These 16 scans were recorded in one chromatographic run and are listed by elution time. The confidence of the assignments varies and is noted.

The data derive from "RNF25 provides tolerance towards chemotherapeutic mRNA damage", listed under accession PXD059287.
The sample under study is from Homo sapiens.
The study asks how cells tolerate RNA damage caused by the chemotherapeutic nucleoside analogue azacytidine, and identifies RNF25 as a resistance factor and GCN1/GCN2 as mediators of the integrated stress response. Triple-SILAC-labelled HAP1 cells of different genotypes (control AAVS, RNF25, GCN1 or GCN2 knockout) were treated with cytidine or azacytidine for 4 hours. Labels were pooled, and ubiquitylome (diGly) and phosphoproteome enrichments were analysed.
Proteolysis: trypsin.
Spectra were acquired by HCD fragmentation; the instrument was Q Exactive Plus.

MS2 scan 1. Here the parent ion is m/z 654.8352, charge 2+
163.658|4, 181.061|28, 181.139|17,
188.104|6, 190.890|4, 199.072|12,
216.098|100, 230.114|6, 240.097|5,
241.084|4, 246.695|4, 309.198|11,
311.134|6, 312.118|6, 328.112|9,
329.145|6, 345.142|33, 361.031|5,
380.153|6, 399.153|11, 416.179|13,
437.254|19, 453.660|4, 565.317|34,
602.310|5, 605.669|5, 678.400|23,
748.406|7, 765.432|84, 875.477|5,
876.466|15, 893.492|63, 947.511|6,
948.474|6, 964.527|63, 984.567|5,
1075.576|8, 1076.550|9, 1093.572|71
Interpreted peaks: 181.139 y1, 188.104 a2, 199.072 b2-NH3, 216.098 b2, 309.198 y2, 311.134 int(QEA-H2O), 328.112 b3-NH3, 329.145 int(QEA), 345.142 b3, 399.153 b4-NH3, 416.179 b4, 437.254 y3, 565.317 y4, 602.310 y10-H2O 2+, 678.400 y5, 748.406 y6-NH3, 765.432 y6, 875.477 y7-H2O, 876.466 y7-NH3, 893.492 y7, 964.527 y8, 1076.550 y9-NH3, 1093.572 y9
Best candidate: SQEAQSLQQQR(+6.02)
Estimated confidence: 99%
Precursor mass error: +2.5 ppm; Intensity explained: 85%; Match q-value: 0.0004; Residues the ladder does not order: S1-Q2

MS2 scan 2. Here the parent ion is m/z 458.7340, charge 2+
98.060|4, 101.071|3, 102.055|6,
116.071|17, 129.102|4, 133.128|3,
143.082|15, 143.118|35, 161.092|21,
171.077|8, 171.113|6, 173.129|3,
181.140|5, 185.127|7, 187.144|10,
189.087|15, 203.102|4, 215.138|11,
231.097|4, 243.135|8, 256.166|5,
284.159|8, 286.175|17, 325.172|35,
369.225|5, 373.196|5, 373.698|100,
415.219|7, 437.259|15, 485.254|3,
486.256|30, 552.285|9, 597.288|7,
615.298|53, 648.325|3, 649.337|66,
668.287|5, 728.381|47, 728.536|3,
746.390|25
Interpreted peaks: 102.055 E immonium, 161.092 a2, 171.077 b2-H2O, 185.127 y1, 189.087 b2, 284.159 b3-H2O, 286.175 y2, 415.219 y3, 486.256 y4, 597.288 y5-H2O, 615.298 y5, 728.381 y6
Best candidate: STLEAETR(+10.01)
Estimated confidence: 99%
Precursor mass error: -0.3 ppm; Intensity explained: 36%; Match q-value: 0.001; Residues the ladder does not order: S1-T2

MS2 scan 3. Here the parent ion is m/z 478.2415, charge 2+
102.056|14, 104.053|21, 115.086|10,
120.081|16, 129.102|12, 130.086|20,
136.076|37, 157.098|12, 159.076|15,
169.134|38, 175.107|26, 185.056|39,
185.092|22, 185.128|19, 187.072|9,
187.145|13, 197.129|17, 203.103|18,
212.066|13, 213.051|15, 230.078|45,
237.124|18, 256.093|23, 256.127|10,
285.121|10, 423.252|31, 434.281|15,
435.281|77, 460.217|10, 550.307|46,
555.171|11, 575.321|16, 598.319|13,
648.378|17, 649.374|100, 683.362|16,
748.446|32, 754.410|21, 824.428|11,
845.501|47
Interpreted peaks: 102.056 a1, 185.128 y1, 598.319 y5
Best candidate: EEVDQVAR(+10.01)
Estimated confidence: 25%
Could also be: none of these - 75%

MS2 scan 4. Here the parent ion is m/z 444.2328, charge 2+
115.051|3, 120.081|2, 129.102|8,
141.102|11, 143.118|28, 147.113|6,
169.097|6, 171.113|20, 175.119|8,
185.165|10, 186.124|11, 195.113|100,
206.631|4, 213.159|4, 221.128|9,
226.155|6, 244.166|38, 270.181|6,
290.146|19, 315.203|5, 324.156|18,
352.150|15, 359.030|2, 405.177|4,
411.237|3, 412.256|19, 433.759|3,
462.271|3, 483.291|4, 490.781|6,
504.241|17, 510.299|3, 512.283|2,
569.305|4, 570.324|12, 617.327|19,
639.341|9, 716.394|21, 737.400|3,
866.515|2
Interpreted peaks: 120.081 F immonium, 221.128 a2, 510.299 y4, 639.341 y5
Best candidate: TFEDITR(+6.02)
Estimated confidence: 45%
Could also be: none of these - 55%

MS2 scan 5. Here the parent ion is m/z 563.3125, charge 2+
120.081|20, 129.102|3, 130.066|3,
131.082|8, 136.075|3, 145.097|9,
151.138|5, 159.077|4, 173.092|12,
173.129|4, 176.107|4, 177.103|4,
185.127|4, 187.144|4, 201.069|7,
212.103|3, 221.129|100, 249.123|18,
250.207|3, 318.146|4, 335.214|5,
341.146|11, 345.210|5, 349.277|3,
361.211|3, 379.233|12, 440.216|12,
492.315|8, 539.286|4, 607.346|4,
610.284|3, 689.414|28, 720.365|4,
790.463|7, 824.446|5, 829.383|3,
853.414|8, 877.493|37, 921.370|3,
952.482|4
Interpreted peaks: 120.081 F immonium, 151.138 y1, 212.103 int(PN), 221.129 a2, 249.123 b2, 250.207 y2, 318.146 b3-H2O, 341.146 int(PNE), 345.210 y6 2+, 349.277 y3, 440.216 int(PNEV), 539.286 int(PNEVV), 689.414 y6, 790.463 y7, 877.493 y8
Best candidate: TFSTPNEVVK(+4.03)
Estimated confidence: 99%
Precursor mass error: +7.9 ppm; Intensity explained: 67%; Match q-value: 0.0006; Residues the ladder does not order: T1-F2, P5-E7

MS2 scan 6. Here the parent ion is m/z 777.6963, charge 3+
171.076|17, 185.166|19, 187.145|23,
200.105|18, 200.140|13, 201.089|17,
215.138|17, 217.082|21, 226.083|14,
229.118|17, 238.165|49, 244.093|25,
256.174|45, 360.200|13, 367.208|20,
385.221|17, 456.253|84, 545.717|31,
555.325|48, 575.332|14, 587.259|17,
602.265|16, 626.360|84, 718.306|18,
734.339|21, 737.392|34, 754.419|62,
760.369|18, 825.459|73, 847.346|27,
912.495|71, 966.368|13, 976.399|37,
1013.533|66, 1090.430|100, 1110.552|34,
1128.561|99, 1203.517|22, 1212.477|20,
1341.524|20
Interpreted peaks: 200.105 int(AQ), 201.089 int(AE), 217.082 int(DT), 226.083 int(EN-H2O), 229.118 int(ID), 238.165 b2, 244.093 int(EN), 256.174 y2, 367.208 y3-H2O, 385.221 y3, 456.253 y4, 545.717 b9 2+, 555.325 y5, 587.259 b5, 602.265 b10 2+, 626.360 y6, 718.306 b6, 737.392 y7-NH3, 754.419 y7, 825.459 y8, 847.346 b7, 912.495 y9, 976.399 b8, 1013.533 y10, 1090.430 b9, 1110.552 y11-H2O, 1128.561 y11, 1203.517 b10
Best candidate: TK(+8.01)SDM(+15.99)MEENIDTSAQAVAETK(+8.01)
Estimated confidence: 95%
Could also be: TK(+8.01)SDMM(+15.99)EENIDTSAQAVAETK(+8.01) - 5%
Positional isomers that this scan does not fully resolve.
Precursor mass error: +3.5 ppm; Intensity explained: 85%; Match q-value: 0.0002; Residues the ladder does not order: T1-K2, S3-M5, T20-K21

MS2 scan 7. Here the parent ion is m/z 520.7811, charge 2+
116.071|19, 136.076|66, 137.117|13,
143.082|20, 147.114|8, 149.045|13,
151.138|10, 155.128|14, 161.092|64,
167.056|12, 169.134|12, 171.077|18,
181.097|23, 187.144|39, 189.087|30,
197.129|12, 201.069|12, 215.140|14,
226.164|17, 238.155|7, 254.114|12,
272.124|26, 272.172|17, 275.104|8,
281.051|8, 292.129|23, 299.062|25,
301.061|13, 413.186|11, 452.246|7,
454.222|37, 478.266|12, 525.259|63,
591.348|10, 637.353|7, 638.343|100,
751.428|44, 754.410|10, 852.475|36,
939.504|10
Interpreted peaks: 137.117 y1-H2O, 155.128 y1, 161.092 a2, 171.077 b2-H2O, 187.144 int(TI-CO), 189.087 b2, 197.129 int(TI-H2O), 215.140 int(TI), 226.164 y2, 272.124 b3-H2O, 413.186 int(LAC[+125.0477]), 454.222 y3, 525.259 y4, 638.343 y5, 751.428 y6, 852.475 y7, 939.504 y8
Best candidate: TSTILAC[+125.0477]AK[+8.0142]
Estimated confidence: 90%

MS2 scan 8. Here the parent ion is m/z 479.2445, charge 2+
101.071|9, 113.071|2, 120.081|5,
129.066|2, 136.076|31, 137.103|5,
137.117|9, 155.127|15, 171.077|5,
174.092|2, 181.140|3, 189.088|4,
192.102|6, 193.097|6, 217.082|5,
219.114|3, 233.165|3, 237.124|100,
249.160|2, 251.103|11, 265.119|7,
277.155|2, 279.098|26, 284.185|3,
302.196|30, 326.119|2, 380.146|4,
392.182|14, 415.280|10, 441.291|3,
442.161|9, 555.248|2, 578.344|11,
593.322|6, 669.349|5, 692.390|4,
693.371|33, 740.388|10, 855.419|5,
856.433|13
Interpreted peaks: 120.081 F immonium, 136.076 Y immonium, 137.117 y1-H2O, 155.127 y1, 237.124 a2, 249.160 int(YL-CO), 251.103 int(YD-CO), 265.119 b2, 277.155 int(YL), 279.098 int(YD), 284.185 y2-H2O, 302.196 y2, 380.146 b3, 392.182 int(DYL), 415.280 y3, 442.161 int(YDY), 555.248 int(YDYL), 578.344 y4, 693.371 y5, 856.433 y6
Best candidate: TYDYLFK(+8.01)
Estimated confidence: 99%
Precursor mass error: +1.0 ppm; Intensity explained: 79%; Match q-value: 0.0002; Residues the ladder does not order: none

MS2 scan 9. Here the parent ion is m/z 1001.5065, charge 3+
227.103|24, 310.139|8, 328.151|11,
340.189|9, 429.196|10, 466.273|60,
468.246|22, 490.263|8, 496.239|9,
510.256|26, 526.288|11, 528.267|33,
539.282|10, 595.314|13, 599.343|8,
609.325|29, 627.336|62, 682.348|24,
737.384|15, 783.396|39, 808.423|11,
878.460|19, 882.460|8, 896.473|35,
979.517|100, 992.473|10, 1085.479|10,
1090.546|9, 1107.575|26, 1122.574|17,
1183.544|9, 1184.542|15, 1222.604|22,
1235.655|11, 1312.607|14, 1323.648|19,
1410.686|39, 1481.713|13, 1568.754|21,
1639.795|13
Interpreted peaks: 227.103 int(PE), 310.139 b3-H2O, 328.151 b3, 340.189 int(PEL), 429.196 b4, 466.273 y4, 468.246 int(PELQ), 490.263 y9 2+, 496.239 int(PTAPE), 510.256 b5-H2O, 526.288 int(PETVV), 528.267 b5, 539.282 int(PELQA), 595.314 y5, 599.343 a6, 609.325 b6-H2O, 627.336 b6, 682.348 y6, 783.396 y7, 878.460 b9-H2O, 882.460 y8, 896.473 b9, 979.517 y9, 1090.546 y10-NH3, 1107.575 y10, 1122.574 b11, 1222.604 y11, 1235.655 b12, 1323.648 y12, 1410.686 y13, 1481.713 y14, 1568.754 y15, 1639.795 y16
Best candidate: TPETVVPTAPELQASASTDQPVTSEPTSR(+6.02)
Estimated confidence: 99%
Precursor mass error: +5.1 ppm; Intensity explained: 90%; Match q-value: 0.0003; Residues the ladder does not order: T1-E3, P7-A9, P10-E11, P26-R29

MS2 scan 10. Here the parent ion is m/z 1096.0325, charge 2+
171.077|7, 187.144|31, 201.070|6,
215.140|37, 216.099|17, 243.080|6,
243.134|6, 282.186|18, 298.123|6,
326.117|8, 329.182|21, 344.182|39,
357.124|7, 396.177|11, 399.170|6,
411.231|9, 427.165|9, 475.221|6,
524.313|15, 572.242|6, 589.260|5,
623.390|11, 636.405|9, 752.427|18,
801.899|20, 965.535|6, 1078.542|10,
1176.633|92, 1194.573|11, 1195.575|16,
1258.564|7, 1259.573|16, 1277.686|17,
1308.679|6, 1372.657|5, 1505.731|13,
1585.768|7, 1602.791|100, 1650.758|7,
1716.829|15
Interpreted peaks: 187.144 a2, 215.140 b2, 243.134 int(LE), 282.186 y2, 298.123 int(PC[+125.0477]-CO), 326.117 int(PC[+125.0477]), 344.182 b3, 411.231 y3, 427.165 int(PC[+125.0477]T), 475.221 b4, 524.313 y4, 572.242 b5-NH3, 589.260 b5, 623.390 y5, 752.427 y6, 801.899 y13 2+, 965.535 y8, 1176.633 y10, 1277.686 y11, 1505.731 y12, 1585.768 y13-NH3, 1602.791 y13, 1716.829 y14
Best candidate: TLEMNPC[+125.0477]TPNNVEVLETR[+6.0201]
Estimated confidence: 90%

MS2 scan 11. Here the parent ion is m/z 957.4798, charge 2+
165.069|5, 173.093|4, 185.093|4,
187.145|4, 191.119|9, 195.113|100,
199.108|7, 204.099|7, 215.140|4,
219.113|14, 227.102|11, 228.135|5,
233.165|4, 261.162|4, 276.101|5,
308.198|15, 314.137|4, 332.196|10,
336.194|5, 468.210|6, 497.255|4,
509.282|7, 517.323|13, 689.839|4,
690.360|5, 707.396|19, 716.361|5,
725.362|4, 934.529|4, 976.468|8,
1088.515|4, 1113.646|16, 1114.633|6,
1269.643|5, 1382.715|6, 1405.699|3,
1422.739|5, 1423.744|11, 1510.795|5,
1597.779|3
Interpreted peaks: 276.101 b2, 1269.643 y10, 1382.715 y11, 1510.795 y12
Best candidate: M(+15.99)QQQLDEYQELLDIK(+4.03)
Estimated confidence: 65%
Could also be: none of these - 35%

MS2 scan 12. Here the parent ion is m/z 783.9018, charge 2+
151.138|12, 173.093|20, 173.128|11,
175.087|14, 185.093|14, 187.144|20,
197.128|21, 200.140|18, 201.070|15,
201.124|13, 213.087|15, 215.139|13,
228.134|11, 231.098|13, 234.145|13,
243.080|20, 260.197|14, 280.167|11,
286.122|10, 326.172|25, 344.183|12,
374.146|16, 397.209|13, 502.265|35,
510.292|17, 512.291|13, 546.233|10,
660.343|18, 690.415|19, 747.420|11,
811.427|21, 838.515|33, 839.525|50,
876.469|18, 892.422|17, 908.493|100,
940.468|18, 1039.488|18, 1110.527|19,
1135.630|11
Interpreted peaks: 213.087 b2-H2O, 231.098 b2, 234.145 y2, 326.172 b3-H2O, 344.183 b3, 502.265 y5, 510.292 b5-H2O, 660.343 y12-NH3 2+, 892.422 y8, 1039.488 y9, 1110.527 y10
Best candidate: ETIIAFAW(+3.99)EPNGSK
Estimated confidence: 85%
Could also be: none of these - 15%
Precursor mass error: +10.5 ppm; Intensity explained: 26%; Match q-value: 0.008; Residues the ladder does not order: E1-T2, A7-E9, P10-G12, S13-K14

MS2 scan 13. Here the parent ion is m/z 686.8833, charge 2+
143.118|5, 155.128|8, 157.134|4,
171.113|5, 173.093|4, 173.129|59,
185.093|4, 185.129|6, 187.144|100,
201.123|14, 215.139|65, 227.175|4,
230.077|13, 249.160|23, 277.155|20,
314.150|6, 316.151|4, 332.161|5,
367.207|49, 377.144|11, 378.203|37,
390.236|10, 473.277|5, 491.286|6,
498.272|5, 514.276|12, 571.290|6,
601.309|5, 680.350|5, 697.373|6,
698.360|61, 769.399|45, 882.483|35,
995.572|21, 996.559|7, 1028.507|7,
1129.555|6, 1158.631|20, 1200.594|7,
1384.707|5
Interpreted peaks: 155.128 y1, 157.134 int(LA-CO), 185.093 int(PS), 185.129 int(LA), 187.144 a2, 215.139 b2, 227.175 int(LL), 249.160 int(LY-CO), 277.155 int(LY), 314.150 int(PSF-H2O), 332.161 int(PSF), 367.207 y3, 378.203 b3, 473.277 b4-H2O, 491.286 b4, 514.276 y4, 601.309 y5, 680.350 y6-H2O, 698.360 y6, 769.399 y7, 882.483 y8, 995.572 y9, 1158.631 y10
Best candidate: TLYLLAPSFPDK(+8.01)
Estimated confidence: 99%
Precursor mass error: -0.7 ppm; Intensity explained: 76%; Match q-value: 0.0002; Residues the ladder does not order: T1-L2, P10-D11

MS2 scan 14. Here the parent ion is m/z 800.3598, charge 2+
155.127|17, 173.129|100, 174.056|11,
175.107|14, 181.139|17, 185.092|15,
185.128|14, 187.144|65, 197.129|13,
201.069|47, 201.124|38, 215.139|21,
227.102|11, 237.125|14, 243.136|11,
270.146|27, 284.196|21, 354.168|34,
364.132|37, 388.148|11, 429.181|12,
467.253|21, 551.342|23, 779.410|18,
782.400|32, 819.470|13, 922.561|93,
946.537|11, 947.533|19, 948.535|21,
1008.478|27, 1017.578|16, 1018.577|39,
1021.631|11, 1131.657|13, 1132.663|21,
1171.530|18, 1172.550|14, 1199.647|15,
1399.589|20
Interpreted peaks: 155.127 y1, 173.129 a2, 201.124 b2, 429.181 b3, 551.342 y4, 779.410 y5, 1008.478 y7, 1171.530 y8, 1399.589 y9
Best candidate: SLC[+125.0477]YNDC[+125.0477]PWIK[+8.0142]
Estimated confidence: 85%
Could also be: none of these - 15%

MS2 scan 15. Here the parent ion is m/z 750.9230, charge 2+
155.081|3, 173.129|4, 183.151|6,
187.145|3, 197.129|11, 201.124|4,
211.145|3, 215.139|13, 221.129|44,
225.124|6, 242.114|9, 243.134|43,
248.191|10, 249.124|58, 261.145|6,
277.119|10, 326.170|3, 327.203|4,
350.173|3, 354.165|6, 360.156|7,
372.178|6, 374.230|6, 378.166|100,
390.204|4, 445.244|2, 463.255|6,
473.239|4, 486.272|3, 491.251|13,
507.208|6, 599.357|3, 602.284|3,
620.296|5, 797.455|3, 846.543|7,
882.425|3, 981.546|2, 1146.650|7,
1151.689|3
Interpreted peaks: 242.114 b3, 248.191 y2, 846.543 y8, 1146.650 y11
Best candidate: SGPLGDQPFAGLLPK(+4.03)
Estimated confidence: 25%
Could also be: none of these - 75%

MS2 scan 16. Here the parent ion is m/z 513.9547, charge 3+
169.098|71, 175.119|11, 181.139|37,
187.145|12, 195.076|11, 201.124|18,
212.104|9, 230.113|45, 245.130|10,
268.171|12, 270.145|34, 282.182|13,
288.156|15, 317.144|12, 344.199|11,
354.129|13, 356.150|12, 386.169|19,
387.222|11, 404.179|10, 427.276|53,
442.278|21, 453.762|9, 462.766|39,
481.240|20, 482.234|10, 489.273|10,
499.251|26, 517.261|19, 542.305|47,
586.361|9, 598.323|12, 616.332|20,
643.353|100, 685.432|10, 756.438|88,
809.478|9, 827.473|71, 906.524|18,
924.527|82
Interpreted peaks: 169.098 int(PA), 181.139 y1, 201.124 int(SL), 212.104 b2-H2O, 230.113 b2, 270.145 int(SSL-H2O), 282.182 int(PAL), 288.156 int(SSL), 317.144 b3, 386.169 b4-H2O, 387.222 int(SSLV), 404.179 b4, 427.276 y3, 453.762 y8-H2O 2+, 462.766 y8 2+, 499.251 b5-H2O, 517.261 b5, 542.305 y4, 598.323 b6-H2O, 616.332 b6, 643.353 y5, 756.438 y6, 827.473 y7, 906.524 y8-H2O, 924.527 y8
Best candidate: TQSSLVPALTDFVR(+6.02)
Estimated confidence: 99%
Precursor mass error: +1.5 ppm; Intensity explained: 83%; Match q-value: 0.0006; Residues the ladder does not order: T1-Q2, F12-V13